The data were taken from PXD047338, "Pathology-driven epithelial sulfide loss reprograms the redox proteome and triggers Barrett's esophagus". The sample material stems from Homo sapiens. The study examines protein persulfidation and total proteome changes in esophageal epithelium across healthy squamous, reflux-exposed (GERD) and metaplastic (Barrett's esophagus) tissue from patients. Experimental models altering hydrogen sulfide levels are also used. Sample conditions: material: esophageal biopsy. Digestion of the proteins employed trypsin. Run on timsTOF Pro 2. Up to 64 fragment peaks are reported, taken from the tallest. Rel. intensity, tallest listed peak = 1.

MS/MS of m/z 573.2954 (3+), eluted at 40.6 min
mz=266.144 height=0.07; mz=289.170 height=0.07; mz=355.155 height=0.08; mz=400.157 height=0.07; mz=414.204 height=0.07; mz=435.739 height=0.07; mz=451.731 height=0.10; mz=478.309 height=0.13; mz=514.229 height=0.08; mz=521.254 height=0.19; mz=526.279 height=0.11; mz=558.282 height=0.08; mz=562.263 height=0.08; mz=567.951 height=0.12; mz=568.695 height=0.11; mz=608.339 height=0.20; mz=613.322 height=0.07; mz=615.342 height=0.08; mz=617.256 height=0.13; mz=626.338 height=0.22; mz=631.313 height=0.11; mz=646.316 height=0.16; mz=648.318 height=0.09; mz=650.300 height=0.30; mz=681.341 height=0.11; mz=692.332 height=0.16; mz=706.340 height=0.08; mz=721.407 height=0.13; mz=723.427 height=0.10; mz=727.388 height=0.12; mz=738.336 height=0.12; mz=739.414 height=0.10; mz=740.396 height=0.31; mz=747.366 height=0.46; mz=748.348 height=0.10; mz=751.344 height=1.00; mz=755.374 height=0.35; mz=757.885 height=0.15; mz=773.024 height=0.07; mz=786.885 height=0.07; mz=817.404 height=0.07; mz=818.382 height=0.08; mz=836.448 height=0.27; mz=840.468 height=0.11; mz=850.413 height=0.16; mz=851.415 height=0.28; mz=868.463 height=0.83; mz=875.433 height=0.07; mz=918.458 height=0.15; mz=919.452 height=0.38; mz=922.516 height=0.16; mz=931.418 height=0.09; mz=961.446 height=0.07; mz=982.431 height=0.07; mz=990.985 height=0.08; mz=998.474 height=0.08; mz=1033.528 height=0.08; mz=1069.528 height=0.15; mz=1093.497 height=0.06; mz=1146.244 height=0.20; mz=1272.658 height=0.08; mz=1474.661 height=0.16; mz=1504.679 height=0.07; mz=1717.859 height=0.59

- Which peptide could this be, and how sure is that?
  KVLHFDQVTEN(deam)TTGK (probable)

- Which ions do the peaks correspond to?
  400.157 = int. HFD | 478.309 = b4 | 521.254 = y5 | 526.279 = b9-NH3^2 | 648.318 = b11-NH3^2 | 650.300 = y6 | 751.344 = y7 | 786.885 = y14-NH3^2 | 840.468 = a7 | 850.413 = y8 | 868.463 = b7 | 961.446 = y9-NH3 | 1093.497 = y10 | 1717.859 = prec

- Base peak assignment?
  Ion y7 is the peak at m/z 751.344: the last 7 residues (TENTTGK), charge 1+.

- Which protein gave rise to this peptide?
  Serpin B3 (SERPINB3, P29508), residues 55 to 69.

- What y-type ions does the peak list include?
  y5, y6, y7, y8 and y10.